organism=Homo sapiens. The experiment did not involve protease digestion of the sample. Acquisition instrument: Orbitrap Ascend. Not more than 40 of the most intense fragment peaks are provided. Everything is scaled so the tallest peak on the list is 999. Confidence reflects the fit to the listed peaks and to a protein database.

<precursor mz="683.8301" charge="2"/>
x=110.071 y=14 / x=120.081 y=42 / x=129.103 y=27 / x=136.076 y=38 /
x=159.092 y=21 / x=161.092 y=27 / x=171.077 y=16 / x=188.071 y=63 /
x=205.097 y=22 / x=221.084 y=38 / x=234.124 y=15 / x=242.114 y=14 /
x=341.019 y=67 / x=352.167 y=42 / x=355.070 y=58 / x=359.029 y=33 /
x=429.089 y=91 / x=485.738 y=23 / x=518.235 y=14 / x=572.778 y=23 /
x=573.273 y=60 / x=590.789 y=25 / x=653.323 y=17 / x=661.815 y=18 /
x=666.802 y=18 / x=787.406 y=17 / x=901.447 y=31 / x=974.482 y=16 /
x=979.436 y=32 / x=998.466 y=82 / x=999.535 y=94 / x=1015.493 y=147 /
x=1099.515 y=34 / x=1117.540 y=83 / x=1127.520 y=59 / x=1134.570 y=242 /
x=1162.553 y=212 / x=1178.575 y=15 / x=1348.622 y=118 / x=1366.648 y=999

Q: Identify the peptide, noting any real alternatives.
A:
#1 TSAKRNENNFW (confidence 0.99)

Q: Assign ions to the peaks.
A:
precursor 1366.648
a10 1134.570
b10 1162.553
b9 1015.493
b9-NH3 998.466
b10-NH3^2 573.273
imm F 120.081
y2 352.167
y7 979.436
b8 901.447
a2 161.092
b10-H2O^2 572.778
y1 205.097
imm W 159.092
b7 787.406
b2-H2O 171.077
y9 1178.575
b3-H2O 242.114

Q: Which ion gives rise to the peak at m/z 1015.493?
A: The ion b9 accounts for m/z 1015.493: the first 9 residues (TSAKRNENN), charge 1+.